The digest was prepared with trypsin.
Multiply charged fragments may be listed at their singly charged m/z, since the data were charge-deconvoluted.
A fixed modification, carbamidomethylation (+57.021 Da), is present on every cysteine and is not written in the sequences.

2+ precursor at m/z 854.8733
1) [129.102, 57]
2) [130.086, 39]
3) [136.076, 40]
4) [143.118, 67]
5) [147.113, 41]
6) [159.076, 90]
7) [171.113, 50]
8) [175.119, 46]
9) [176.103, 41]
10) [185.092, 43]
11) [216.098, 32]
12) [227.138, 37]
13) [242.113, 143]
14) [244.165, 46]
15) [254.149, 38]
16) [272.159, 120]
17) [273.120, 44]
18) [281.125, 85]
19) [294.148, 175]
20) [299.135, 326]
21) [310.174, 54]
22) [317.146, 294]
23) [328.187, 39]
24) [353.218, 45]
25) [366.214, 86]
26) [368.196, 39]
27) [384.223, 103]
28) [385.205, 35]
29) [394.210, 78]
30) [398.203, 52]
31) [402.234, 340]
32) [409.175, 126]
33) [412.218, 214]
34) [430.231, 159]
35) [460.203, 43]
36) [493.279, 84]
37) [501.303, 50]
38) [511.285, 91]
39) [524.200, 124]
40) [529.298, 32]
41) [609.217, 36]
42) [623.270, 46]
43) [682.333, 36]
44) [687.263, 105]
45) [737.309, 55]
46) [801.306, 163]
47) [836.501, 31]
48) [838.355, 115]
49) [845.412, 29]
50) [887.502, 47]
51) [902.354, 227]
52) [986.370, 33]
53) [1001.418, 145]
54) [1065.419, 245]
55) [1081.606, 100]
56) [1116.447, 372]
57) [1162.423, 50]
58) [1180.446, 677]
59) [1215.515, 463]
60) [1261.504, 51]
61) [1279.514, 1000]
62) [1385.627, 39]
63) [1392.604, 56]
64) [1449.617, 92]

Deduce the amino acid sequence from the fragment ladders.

The precursor is at m/z 854.8733, its charge is 2+, and its neutral mass is 1707.732 Da.

In the y series, reading runs from the C-terminus and begins at water plus a proton (19.018):
y1 147.113: +128.095 = K
y2 294.148: +147.035 = M(+15.99)
y3 409.175: +115.027 = D
y4 524.200: +115.025 = D
y5 687.263: +163.063 = Y
y6 801.306: +114.043 = N
y7 902.354: +101.048 = T
y8 1065.419: +163.065 = Y
y9 1180.446: +115.027 = D
y10 1279.514: +99.068 = V
y11 1392.604: +113.090 = L/I
y12 1449.617: +57.013 = G
Intact peptide (MH+) less the final y ion: 259.12 = maybe K + M; order not shown

b-ion series, N-terminus onward, starting at 1.007 (a proton):
b2 159.076: +158.069 = maybe A + S, or G + T; order not shown
b4 317.146: +158.070 = maybe A + S, or G + T; order not shown
b5 430.231: +113.085 = L/I
b6 529.298: +99.067 = V

Joining the ladders at b 159.076 and y 1449.617: 101.05 = T

Reading, N- to C-terminus: <158.069>TGLVDYTNYDDM(+15.99)K (unresolved stretches are given as masses). L stands for leucine or isoleucine, which have the same mass.

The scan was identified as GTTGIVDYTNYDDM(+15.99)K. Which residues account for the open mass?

158.069: GT, 158.069 by calculation
The whole peptide comes to 1707.730 Da, against 1707.732 measured.

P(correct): 0.99
Peaks accounted for:
1279.514 y10
1180.446 y9
1215.515 y10-CH4SO
1116.447 y9-CH4SO
402.234 a5
299.135 b4-H2O
317.146 b4
1065.419 y8
902.354 y7
412.218 b5-H2O
294.148 y2
801.306 y6
430.231 b5
1001.418 y8-CH4SO
242.113 b3-H2O
409.175 y3
524.200 y4
272.159 internal-TGI
838.355 y7-CH4SO
687.263 y5
1449.617 y12
511.285 b6-H2O
159.076 b2
143.118 internal-GI-CO
129.102 y1-H2O
1392.604 y11
737.309 y6-CH4SO
1261.504 y10-H2O
501.303 a6
171.113 internal-GI
623.270 y5-CH4SO
460.203 y4-CH4SO
147.113 y1
136.076 Y immonium
328.187 internal-IVD
130.086 y1-NH3
1385.627 y12-CH4SO
254.149 internal-TGI-H2O
529.298 b6
216.098 internal-TN